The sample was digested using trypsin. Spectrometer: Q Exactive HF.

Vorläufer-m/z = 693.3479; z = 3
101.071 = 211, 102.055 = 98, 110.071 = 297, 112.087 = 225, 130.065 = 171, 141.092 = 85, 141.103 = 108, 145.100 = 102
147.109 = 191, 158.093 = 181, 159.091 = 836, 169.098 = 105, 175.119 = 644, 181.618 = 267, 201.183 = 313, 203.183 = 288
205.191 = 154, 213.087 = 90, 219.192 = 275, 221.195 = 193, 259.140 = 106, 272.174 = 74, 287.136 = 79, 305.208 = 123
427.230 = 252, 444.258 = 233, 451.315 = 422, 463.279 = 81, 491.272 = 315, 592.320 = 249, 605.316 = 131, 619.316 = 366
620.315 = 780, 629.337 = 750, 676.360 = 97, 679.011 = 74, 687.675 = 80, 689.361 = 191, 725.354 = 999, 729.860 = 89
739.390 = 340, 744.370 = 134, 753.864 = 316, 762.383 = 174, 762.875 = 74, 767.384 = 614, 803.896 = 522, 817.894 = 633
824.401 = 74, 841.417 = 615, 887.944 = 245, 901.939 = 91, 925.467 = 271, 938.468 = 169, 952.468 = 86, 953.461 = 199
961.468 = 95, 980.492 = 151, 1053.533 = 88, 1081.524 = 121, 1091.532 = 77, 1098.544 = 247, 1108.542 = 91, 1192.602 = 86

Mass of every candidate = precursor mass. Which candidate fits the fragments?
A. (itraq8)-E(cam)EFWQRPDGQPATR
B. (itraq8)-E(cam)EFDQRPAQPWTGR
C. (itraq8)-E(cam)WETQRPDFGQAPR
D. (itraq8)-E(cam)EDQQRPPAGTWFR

Option A, (itraq8)-E(cam)EFWQRPDGQPATR. Per candidate, the matched b and y ions number 17 for A, 7 for B, 4 for C and 5 for D.

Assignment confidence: fairly confident, 85%
Marked peaks: immonium Q at 101.07, immonium E at 102.06, immonium R-NH3 at 112.09, int(PA-CO) at 141.10, y1-NH3 at 158.09, immonium W at 159.09, int(PA) at 169.10, y1 at 175.12, int(PD) at 213.09, y2-NH3 at 259.14, y4-NH3 at 427.23, y4 at 444.26, a1 at 463.28, b1 at 491.27, a2 at 592.32, b6++ at 619.32, b2 at 620.32, y6 at 629.34, p-NH3+++ at 687.68, b8++ at 725.35, y12++ at 729.86, a3 at 739.39, y7 at 744.37, b9++ at 753.86, b3 at 767.38, b10++ at 817.89, y8-NH3 at 824.40, y8 at 841.42, b12++ at 901.94, a4 at 925.47, b13++ at 952.47, b4 at 953.46, y9-NH3 at 980.49, a5 at 1053.53, b5 at 1081.52, y10-NH3 at 1108.54